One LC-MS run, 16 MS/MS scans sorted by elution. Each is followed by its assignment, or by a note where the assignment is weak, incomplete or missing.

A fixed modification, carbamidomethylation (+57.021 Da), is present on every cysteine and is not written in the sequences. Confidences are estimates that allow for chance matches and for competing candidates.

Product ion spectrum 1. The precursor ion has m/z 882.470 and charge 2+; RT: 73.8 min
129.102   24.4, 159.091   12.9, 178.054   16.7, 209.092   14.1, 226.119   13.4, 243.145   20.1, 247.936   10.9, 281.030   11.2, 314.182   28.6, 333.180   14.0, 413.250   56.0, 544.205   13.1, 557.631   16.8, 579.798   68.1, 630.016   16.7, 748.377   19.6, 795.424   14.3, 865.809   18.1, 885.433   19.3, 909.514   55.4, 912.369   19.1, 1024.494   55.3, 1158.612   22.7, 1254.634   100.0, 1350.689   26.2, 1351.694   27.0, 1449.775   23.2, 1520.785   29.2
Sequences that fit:
1) NKAVVQVFEGTSGIDAK via the M+1 peak (0.55)
2) NKAVVQVFEGTTGVDAK via the M+1 peak (0.35)
Different peptides fit this precursor.
Annotation (top candidate): y1-H2O at 129.10; b2-NH3 at 226.12; b2 at 243.15; b3 at 314.18; y3 at 333.18; b4 at 413.25; y8 at 748.38; y10 at 1024.49; y13 at 1350.69; y13 M+1 at 1351.69; y15 at 1520.79

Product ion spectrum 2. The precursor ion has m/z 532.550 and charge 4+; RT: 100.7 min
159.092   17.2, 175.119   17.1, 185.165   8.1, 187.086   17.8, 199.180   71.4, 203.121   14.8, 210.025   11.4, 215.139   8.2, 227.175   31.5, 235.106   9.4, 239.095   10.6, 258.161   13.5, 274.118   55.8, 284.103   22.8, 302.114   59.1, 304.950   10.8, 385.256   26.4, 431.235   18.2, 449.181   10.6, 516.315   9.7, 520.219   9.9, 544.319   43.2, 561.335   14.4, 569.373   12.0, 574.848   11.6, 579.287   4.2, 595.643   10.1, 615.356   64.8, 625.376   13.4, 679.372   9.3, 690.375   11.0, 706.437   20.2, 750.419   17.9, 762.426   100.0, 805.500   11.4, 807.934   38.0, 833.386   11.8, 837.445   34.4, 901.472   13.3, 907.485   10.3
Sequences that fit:
1) LIVWDSYTTNKVHAIPLR via the M+1 peak (0.99)
Explained intensity: 32% | Bond coverage: 10 of 17 | Order taken from the database: V3-W4, S6-Y7, T9-K11, A14-I15, P16-L17
Annotation: imm(W) at 159.09; y1 at 175.12; a2 at 199.18; b2 at 227.18; y3 at 385.26; y5 at 569.37; y10²⁺ at 574.85; y11²⁺ at 625.38; y6 at 706.44; y13²⁺ at 750.42; y7 at 805.50; y14²⁺ at 807.93

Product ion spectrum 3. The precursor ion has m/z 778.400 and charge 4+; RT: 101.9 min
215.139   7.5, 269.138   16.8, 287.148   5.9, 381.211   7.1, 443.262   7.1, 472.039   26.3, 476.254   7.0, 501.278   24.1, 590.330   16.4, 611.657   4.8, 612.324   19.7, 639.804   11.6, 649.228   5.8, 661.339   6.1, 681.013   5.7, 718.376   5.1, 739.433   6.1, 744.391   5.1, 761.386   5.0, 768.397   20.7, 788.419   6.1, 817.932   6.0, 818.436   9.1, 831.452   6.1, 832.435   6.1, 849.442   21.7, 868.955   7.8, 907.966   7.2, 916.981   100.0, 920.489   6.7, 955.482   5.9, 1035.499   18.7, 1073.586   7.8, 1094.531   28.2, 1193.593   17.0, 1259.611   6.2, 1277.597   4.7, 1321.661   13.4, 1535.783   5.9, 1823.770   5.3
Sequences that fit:
1) KSQVFSTAADNQPTVTIQVFEGERPMTK via the M+1 peak (0.85)
2) another sequence or form (0.15)
Explained intensity: 66% | Bond coverage: 13 of 27 | Order taken from the database: K1-V4, S6-A8, N11-Q12, P13-T14, T16-I17, F20-G22, E23-R24, P25-K28
Annotation: internal TI at 215.14; b4 at 443.26; y4 at 476.25; b5 at 590.33; y16³⁺ at 611.66; y11²⁺ at 661.34; y6 at 761.39; y13²⁺ at 768.40; y14²⁺ at 817.93; y14²⁺ M+1 at 818.44; b8-H2O at 831.45; b8-NH3 at 832.44; b8 at 849.44; y16-H2O²⁺ at 907.97; y16²⁺ at 916.98; b9 at 920.49; b10 at 1035.50; y9 at 1094.53; y10 at 1193.59; b12-H2O at 1259.61; b12 at 1277.60; y11 at 1321.66; y13 at 1535.78

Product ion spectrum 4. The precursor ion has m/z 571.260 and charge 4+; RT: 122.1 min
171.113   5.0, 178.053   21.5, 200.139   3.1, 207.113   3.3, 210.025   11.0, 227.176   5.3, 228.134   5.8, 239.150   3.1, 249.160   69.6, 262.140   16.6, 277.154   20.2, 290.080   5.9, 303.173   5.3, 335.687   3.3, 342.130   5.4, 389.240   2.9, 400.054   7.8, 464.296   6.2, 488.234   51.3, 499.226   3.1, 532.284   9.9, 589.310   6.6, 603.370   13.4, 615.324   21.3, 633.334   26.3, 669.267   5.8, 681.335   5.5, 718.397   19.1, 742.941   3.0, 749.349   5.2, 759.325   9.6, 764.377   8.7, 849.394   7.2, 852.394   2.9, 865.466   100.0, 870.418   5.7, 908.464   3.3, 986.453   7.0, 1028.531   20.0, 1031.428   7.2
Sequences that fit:
1) VREFTMCEIEHFVDPEDK via the M+1 peak (0.90)
Explained intensity: 31% | Bond coverage: 7 of 17 | Order taken from the database: V1-F4, C7-E10, F12-D14, P15-E16, D17-K18
Annotation: b2-NH3 at 239.15; y2 at 262.14; internal DPE at 342.13; y4 at 488.23; internal HFVD at 499.23; b4 at 532.28; b5-H2O at 615.32; b5 at 633.33; y12²⁺ at 759.33; b6 at 764.38; y7 at 849.39; y8 at 986.45

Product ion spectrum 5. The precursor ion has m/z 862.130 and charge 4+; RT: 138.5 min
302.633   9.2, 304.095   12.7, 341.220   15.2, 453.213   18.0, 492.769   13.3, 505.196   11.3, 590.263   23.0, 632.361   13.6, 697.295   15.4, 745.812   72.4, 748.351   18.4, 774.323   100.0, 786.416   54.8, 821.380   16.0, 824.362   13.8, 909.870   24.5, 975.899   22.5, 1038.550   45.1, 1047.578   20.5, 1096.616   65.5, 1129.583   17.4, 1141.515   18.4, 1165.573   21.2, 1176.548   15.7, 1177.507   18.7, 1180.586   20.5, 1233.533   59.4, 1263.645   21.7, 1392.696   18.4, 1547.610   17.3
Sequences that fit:
1) ILNFGMKDNFWEMGDVGPCGPCSEIHYDR via the M+1 peak (0.90)
Explained intensity: 49% | Bond coverage: 10 of 28 | Order taken from the database: I1-N3, F4-F10, W11-E12, G14-V16, G20-I25, Y27-R29
Annotation: internal MGD at 304.10; b3 at 341.22; y3 at 453.21; y4 at 590.26; y11²⁺ at 697.30; y12²⁺ at 745.81; b12²⁺ at 748.35; y13²⁺ at 774.32; y16²⁺ at 909.87; b10 at 1180.59; y10 at 1233.53; y13 at 1547.61

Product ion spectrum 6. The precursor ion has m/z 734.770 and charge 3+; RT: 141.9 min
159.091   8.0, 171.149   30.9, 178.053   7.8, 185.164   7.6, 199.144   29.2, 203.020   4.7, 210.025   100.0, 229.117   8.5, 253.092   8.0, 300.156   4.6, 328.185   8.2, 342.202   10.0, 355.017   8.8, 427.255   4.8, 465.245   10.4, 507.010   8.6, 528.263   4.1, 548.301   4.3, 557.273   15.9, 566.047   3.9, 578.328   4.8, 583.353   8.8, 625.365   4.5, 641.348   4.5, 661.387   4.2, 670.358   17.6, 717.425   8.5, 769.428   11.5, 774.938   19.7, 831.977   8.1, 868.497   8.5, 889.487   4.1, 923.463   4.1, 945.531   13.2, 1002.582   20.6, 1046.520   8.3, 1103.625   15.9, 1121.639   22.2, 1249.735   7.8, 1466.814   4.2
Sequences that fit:
1) VVLDLIDAIKPNVIDHSLVK via the M+1 peak (0.90)
Explained intensity: 41% | Bond coverage: 8 of 19 | Order taken from the database: A8-I9, P11-D15, H16-K20
Annotation: a2 at 171.15; b2 at 199.14; internal IDA at 300.16; internal VLD at 328.19; internal LDL at 342.20; b4 at 427.26; internal VIDH at 465.25; y5 at 583.35; y11²⁺ at 625.37; y13²⁺ at 717.43; y14²⁺ at 774.94; y17²⁺ at 945.53; y10-H2O at 1103.63; y10 at 1121.64; y11 at 1249.74

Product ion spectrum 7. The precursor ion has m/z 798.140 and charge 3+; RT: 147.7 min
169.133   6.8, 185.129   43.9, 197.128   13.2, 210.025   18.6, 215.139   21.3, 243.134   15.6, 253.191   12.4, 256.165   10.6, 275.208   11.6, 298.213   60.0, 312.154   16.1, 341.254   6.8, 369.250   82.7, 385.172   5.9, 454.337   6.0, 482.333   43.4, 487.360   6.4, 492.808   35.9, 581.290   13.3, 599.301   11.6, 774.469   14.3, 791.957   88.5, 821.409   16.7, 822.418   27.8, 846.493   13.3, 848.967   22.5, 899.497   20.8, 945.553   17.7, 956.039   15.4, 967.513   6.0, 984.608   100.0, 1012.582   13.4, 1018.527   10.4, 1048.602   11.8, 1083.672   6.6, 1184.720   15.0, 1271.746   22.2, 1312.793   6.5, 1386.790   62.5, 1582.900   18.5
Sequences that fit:
1) ALIAIITNPVN[Deamidated]STVPIASEVLKK (0.98)
Explained intensity: 80% | Bond coverage: 15 of 22 | Order taken from the database: A1-L2, P9-V10, P15-I16, A17-E19, V20-L21
Annotation: internal PV-CO at 169.13; b2 at 185.13; internal PV at 197.13; internal IT at 215.14; y2 at 275.21; b3 at 298.21; internal PVN[Deamidated] at 312.15; a4 at 341.25; b4 at 369.25; a5 at 454.34; b5 at 482.33; y4 at 487.36; y9²⁺ at 492.81; internal PVN[Deamidated]STV at 599.30; y7 at 774.47; y15²⁺ at 791.96; y16²⁺ at 848.97; y17²⁺ at 899.50; y18²⁺ at 956.04; y9 at 984.61; y19²⁺ at 1012.58; y10 at 1083.67; y11 at 1184.72; y12 at 1271.75; y13 at 1386.79; y15 at 1582.90

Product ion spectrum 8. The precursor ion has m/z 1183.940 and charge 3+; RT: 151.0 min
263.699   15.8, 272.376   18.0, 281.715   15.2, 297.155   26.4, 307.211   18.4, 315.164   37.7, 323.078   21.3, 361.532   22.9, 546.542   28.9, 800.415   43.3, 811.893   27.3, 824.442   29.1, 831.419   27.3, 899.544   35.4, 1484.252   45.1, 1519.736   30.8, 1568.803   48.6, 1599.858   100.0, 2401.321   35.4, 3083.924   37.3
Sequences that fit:
1) GASVVVADTGDFN[Deamidated]AIKEFQPTDATTNPSLILAASK (0.35)
2) GASVVVADTGDFNAIKEFQPTDATTNPSLILAASK via the M+1 peak (0.15)
3) GASVVVADTGDFNAIKEFQ[Deamidated]PTDATTNPSLILAASK (0.05)
4) another sequence or form (0.45)
The extra dalton could be deamidation or an isotope peak.
Annotation (top candidate): b4-H2O at 297.16; b4 at 315.16; b9 at 800.42; y9 at 899.54; y30²⁺ at 1568.80; y16 at 1599.86

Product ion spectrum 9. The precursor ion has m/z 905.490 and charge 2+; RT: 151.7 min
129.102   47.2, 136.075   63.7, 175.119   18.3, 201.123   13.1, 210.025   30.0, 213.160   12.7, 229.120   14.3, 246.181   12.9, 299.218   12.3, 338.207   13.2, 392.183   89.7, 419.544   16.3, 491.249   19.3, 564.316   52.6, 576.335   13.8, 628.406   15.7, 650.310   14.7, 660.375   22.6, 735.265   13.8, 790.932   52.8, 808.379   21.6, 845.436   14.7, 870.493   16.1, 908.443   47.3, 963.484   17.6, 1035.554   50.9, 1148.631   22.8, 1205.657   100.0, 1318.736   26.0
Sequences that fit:
1) LDYVLGLKVEDFLER via the M+1 peak (0.99)
Explained intensity: 64% | Bond coverage: 9 of 14 | Order taken from the database: L1-D2, K8-V9, E10-D11, F12-E14
Annotation: imm(Y) at 136.08; y1 at 175.12; a2 at 201.12; internal VL at 213.16; b2 at 229.12; b3 at 392.18; b4 at 491.25; y4 at 564.32; y13²⁺ at 790.93; y6 at 808.38; y8 at 1035.55; y9 at 1148.63; y10 at 1205.66; y11 at 1318.74

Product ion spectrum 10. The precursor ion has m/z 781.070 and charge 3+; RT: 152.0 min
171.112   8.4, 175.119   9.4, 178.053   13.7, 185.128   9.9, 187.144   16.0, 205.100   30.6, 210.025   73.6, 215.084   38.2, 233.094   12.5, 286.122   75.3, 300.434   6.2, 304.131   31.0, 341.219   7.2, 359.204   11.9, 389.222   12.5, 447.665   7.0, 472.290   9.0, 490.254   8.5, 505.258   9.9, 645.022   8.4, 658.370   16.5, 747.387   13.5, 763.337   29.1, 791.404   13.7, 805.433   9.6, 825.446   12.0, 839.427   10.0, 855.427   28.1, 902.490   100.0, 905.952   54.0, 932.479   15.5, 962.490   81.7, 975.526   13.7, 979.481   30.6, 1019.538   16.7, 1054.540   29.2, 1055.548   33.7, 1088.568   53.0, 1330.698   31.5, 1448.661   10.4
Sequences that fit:
1) MTAILTESYGGKWPFWLSPR via the M+1 peak (0.99)
Explained intensity: 64% | Bond coverage: 14 of 19 | Order taken from the database: M1-T2, E7-S8, G10-K12, S18-P19
Annotation: y1 at 175.12; internal AI at 185.13; a2 at 205.10; b2-H2O at 215.08; b2 at 233.09; b3-H2O at 286.12; b3 at 304.13; y3 at 359.20; y4 at 472.29; y5 at 658.37; y12²⁺ at 747.39; y6 at 805.43; y14²⁺ at 855.43; y7 at 902.49; y15²⁺ at 905.95; y16²⁺ at 962.49; y18²⁺ at 1054.54; y8 at 1088.57; y11 at 1330.70

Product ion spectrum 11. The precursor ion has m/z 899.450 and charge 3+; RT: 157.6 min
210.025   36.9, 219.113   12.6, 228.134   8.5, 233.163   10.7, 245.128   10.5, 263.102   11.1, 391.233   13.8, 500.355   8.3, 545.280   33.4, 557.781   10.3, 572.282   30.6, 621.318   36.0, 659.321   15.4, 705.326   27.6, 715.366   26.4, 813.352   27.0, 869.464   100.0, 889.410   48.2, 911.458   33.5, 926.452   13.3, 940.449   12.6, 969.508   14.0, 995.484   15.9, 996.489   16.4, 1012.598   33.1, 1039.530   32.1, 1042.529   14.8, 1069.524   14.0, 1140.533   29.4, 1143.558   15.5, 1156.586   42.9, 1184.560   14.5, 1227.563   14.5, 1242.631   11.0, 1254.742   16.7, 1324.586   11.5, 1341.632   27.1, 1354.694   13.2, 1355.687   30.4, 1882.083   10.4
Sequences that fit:
1) KHLEGDAPFFVLNSDVICDFPFK via the M+1 peak (0.85)
2) another sequence or form (0.15)
Explained intensity: 27% | Bond coverage: 8 of 22 | Order taken from the database: K1-F9, F10-V11, D15-V16, C18-F20, P21-K23
Annotation: y3 at 391.23; b11²⁺ at 621.32; y6 at 813.35; y7 at 926.45; b9 at 995.48; b9 M+1 at 996.49; y9 at 1140.53; y10 at 1227.56; y11-NH3 at 1324.59; y11 at 1341.63; b12 at 1354.69; b12 M+1 at 1355.69

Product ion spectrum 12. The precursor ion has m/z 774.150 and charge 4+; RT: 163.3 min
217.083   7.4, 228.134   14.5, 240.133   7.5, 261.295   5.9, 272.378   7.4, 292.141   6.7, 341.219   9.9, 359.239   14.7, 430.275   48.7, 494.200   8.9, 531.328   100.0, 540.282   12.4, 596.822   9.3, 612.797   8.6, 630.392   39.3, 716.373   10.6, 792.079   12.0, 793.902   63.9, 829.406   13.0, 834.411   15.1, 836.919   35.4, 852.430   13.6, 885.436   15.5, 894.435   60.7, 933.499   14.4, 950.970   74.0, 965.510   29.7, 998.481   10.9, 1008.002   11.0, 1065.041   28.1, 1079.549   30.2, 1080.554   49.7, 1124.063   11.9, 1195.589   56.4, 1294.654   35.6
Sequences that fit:
1) EKYNGFLINLIDSPGHVDFSSEVTAALR via the M+1 peak (0.99)
Explained intensity: 89% | Bond coverage: 16 of 27 | Order taken from the database: E1-L7, S13-G15, S21-E22, A26-R28
Annotation: internal SE at 217.08; internal IN at 228.13; b2-H2O at 240.13; internal PGH at 292.14; internal LIN at 341.22; y3 at 359.24; y4 at 430.28; y5 at 531.33; b9²⁺ at 540.28; b10²⁺ at 596.82; y6 at 630.39; y13²⁺ at 716.37; b14-H2O²⁺ at 793.90; b7-H2O at 834.41; y16²⁺ at 836.92; b7 at 852.43; y17-H2O²⁺ at 885.44; y17²⁺ at 894.44; y9 at 933.50; y18²⁺ at 950.97; b8 at 965.51; b18-NH3²⁺ at 998.48; b9 at 1079.55; y10 at 1080.55; b20²⁺ at 1124.06; y11 at 1195.59; y12 at 1294.65

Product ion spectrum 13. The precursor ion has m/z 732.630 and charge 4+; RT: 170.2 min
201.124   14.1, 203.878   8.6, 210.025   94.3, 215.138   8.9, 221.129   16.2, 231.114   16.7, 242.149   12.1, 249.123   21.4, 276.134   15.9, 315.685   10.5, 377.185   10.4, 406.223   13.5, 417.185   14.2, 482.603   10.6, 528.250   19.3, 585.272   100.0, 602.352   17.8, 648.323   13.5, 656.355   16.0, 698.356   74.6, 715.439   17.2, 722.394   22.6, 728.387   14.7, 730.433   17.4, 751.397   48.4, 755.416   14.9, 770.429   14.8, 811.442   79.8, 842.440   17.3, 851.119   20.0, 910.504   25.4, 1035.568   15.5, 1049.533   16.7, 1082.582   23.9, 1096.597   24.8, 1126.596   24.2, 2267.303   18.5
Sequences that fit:
1) GAFTGEISPAMIKDLGLEWVILGHSER via the M+1 peak (0.90)
Explained intensity: 53% | Bond coverage: 9 of 26 | Order taken from the database: G1-F3, G5-S8, P9-E18, H24-R27
Annotation: internal IS at 201.12; internal FT-CO at 221.13; internal FT-H2O at 231.11; internal FT at 249.12; b3 at 276.13; b4 at 377.19; y7²⁺ at 406.22; y4 at 528.25; y5 at 585.27; y6 at 698.36; y7 at 811.44; b17-H2O²⁺ at 842.44; y8 at 910.50; b20-H2O²⁺ at 1049.53; y19²⁺ at 1082.58; y9 at 1096.60

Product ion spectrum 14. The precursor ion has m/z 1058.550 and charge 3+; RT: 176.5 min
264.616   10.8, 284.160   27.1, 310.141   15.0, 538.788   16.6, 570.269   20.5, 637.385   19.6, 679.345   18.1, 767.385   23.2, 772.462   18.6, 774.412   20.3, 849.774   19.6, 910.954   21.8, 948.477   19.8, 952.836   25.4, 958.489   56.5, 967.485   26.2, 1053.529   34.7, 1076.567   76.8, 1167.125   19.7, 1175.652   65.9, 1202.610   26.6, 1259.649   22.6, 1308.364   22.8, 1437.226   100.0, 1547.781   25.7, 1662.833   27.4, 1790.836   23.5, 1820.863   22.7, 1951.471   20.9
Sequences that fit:
1) VTTPEEIAQVATISAN[Deamidated]GDTVVGNLISDAMKK (0.90)
Explained intensity: 57% | Bond coverage: 10 of 30 | Order taken from the database: V1-I7, Q9-V10, A11-T12, S14-A15, G17-V20, G22-I25, S26-K31
Annotation: b3-H2O at 284.16; y10²⁺ at 538.79; y6 at 679.35; y15²⁺ at 774.41; y18²⁺ at 910.95; y19-H2O²⁺ at 958.49; y19²⁺ at 967.49; y21²⁺ at 1053.53; y10 at 1076.57; y23²⁺ at 1167.13; y11 at 1175.65; y24²⁺ at 1202.61; y15 at 1547.78; y16 at 1662.83; y18 at 1820.86

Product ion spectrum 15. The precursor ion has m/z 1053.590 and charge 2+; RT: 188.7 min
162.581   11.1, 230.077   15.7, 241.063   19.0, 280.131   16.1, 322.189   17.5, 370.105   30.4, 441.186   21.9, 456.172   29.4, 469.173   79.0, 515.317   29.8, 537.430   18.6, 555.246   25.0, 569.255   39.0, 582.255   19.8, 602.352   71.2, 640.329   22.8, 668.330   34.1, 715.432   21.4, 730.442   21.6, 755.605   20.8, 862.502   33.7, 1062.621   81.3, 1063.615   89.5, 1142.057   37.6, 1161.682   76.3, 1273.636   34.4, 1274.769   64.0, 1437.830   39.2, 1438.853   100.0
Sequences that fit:
1) VPDENIYLVSLFISPTGLK via the M+1 peak (0.99)
Explained intensity: 51% | Bond coverage: 9 of 18 | Order taken from the database: V1-N5, S10-L11, P15-K19
Annotation: internal PDEN at 456.17; y5 at 515.32; b5 at 555.25; internal PDENI at 569.26; y6 at 602.35; a6 at 640.33; b6 at 668.33; y7 at 715.43; y8 at 862.50; y10 at 1062.62; y11 at 1161.68; y12 at 1274.77; y13 at 1437.83

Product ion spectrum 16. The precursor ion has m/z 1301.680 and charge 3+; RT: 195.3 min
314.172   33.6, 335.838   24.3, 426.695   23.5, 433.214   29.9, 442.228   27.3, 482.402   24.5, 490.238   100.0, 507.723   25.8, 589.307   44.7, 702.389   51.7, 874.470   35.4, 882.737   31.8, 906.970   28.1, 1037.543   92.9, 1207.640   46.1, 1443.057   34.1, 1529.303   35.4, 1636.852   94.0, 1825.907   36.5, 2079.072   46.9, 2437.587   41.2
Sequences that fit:
1) ALEVFGLDPAKWGVNVQPLSGSPANFAVYTAIVGSNGR via the M+1 peak (0.90)
Explained intensity: 65% | Bond coverage: 10 of 37 | Order taken from the database: A1-E3, V4-D8, P9-S22, P23-F26, A27-V28, T30-A31, S35-R38
Annotation: b3 at 314.17; y4 at 433.21; internal PLSGS at 442.23; y5 at 490.24; y6 at 589.31; y7 at 702.39; y9 at 874.47; y10 at 1037.54; y12 at 1207.64; y30²⁺ at 1529.30; y16 at 1636.85

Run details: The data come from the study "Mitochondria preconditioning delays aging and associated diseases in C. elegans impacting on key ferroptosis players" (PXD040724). Sampled organism(s): Caenorhabditis elegans. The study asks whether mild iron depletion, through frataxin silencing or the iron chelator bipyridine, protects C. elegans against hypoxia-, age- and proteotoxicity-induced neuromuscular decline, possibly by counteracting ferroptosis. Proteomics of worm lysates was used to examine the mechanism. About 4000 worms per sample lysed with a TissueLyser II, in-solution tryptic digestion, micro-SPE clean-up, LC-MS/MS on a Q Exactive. The sample: material: whole worms; extract: tryptic digest of worm lysate. Enzymatic digestion was performed using trypsin. The data come from Q Exactive.